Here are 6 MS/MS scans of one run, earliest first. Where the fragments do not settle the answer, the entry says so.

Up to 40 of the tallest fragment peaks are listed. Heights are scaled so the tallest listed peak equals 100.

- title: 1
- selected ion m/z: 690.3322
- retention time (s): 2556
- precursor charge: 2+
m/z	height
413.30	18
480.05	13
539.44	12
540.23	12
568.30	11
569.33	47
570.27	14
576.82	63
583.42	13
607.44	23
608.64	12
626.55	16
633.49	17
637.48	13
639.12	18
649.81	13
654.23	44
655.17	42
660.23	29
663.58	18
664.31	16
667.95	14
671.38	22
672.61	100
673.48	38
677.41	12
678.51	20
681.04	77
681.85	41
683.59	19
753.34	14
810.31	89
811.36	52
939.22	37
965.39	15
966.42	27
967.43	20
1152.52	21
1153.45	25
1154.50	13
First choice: LLADGVGNYEGDR with an M+1 precursor
Conf.: 0.99
Competing matches: none found
Explained intensity: 43%
Explained peaks: [(810.31, "y7"), (681.04, "p-H2O++"), (576.82, "y11++"), (811.36, "y7 M+1"), (569.33, "b6"), (966.42, "y9"), (1152.52, "y11"), (967.43, "y9 M+1"), (413.30, "b4"), (639.12, "y5"), (633.49, "y12++"), (753.34, "y6"), (570.27, "b6 M+1")]

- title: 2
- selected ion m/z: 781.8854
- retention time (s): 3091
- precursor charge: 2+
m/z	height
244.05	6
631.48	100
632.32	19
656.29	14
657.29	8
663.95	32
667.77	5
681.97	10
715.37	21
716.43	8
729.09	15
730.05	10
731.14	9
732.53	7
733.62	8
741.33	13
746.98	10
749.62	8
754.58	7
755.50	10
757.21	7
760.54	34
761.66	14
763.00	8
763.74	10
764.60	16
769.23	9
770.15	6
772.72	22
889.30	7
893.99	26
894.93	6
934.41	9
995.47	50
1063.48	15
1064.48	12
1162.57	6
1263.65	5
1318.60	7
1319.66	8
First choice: LNATVEM(+15.99)MPVTDPK with an M+1 precursor
Conf.: 0.65
Competing matches: LNATVEMM(+15.99)PVTDPK with an M+1 precursor, 0.35
Positional isomers that this scan does not fully resolve.
Explained peaks (first sequence): [(1063.48, "y9"), (656.29, "y6"), (1064.48, "y9 M+1"), (769.23, "y7-H2O"), (934.41, "y8"), (657.29, "y6 M+1"), (889.30, "b8-NH3"), (757.21, "b7-H2O"), (1318.60, "b12"), (1162.57, "y10"), (770.15, "y7-H2O M+1"), (244.05, "y2"), (1263.65, "y11"), (667.77, "y12++")]

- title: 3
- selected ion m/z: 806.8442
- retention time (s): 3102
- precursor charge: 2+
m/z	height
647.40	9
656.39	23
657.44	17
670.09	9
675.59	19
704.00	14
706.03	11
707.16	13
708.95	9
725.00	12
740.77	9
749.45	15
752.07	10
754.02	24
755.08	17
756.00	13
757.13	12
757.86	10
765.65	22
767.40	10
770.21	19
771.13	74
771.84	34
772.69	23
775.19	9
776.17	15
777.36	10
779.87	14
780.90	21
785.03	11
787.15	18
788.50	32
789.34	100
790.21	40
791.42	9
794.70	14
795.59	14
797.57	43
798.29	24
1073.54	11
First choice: DFFETSDHSQWGR with an M+1 precursor
Conf.: 0.45
Competing matches: none of these, 0.55
Explained peaks: [(797.57, "p-H2O++"), (770.21, "y6"), (1073.54, "y9")]

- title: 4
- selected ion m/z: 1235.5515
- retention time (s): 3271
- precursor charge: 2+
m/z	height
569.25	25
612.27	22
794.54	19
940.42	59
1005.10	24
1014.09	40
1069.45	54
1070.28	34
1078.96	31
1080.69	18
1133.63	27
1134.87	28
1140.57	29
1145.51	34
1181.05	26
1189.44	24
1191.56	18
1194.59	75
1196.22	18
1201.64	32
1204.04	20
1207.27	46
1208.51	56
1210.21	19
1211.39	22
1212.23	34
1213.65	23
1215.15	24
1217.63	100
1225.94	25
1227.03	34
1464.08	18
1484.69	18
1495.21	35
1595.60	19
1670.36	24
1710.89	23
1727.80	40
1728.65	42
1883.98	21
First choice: EALEWLDENQTAEKEDYEEK with an M+1 precursor
Conf.: 0.90
Competing matches: none found
Explained intensity: 41%
Explained peaks: [(940.42, "y7"), (1069.45, "y8"), (1728.65, "y14 M+1"), (1014.09, "y16++"), (1727.80, "y14"), (1227.03, "p-NH3++"), (1070.28, "y8 M+1"), (1078.96, "y17++"), (1140.57, "y9"), (1134.87, "y18++"), (1225.94, "p-H2O++"), (1005.10, "y16-H2O++"), (612.27, "y10-H2O++ or b5-NH3"), (1211.39, "b10-NH3"), (1883.98, "b16-H2O"), (1595.60, "y13-NH3")]

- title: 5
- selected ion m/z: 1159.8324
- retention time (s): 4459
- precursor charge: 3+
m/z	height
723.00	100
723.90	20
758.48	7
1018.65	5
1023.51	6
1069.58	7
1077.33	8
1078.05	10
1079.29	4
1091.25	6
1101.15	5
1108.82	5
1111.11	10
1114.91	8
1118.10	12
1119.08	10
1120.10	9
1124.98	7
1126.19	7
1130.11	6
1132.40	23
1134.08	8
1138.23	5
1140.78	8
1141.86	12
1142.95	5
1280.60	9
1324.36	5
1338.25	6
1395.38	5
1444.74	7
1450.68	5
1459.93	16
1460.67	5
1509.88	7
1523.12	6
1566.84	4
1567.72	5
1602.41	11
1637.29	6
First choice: SWADVEDDDDDDYFATTAPPAPIWGNDHAAAK with an M+1 precursor
Conf.: 0.60
Competing matches: none of these, 0.40
Explained peaks: [(723.00, "y14++"), (1459.93, "y27++"), (1602.41, "y30++"), (1444.74, "y14"), (758.48, "y15++"), (1450.68, "y27-H2O++"), (1395.38, "y26++"), (1566.84, "y29++")]

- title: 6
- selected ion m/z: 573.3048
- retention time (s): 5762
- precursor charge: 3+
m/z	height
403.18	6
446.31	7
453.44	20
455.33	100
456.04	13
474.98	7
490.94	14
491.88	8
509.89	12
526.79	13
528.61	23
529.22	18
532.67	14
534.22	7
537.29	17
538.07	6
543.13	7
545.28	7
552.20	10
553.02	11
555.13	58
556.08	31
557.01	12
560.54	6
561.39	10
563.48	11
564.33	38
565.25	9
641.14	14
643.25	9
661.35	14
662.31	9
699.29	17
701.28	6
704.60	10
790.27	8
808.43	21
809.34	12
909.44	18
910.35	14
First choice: VFDSVLFPIFDYVR with an M+1 precursor
Conf.: 0.90
Competing matches: none found
Explained intensity: 41%
Explained peaks: [(455.33, "y7++"), (528.61, "y8++"), (808.43, "b7"), (453.44, "b8++"), (909.44, "y7"), (699.29, "y5"), (661.35, "b6"), (641.14, "b11++"), (509.89, "b9++"), (552.20, "y4"), (534.22, "y4-H2O"), (446.31, "y7-H2O++")]

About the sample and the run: Digest: trypsin. The spectra were recorded with CID fragmentation. Low-resolution MS/MS; allow 0.5 m/z on fragment masses.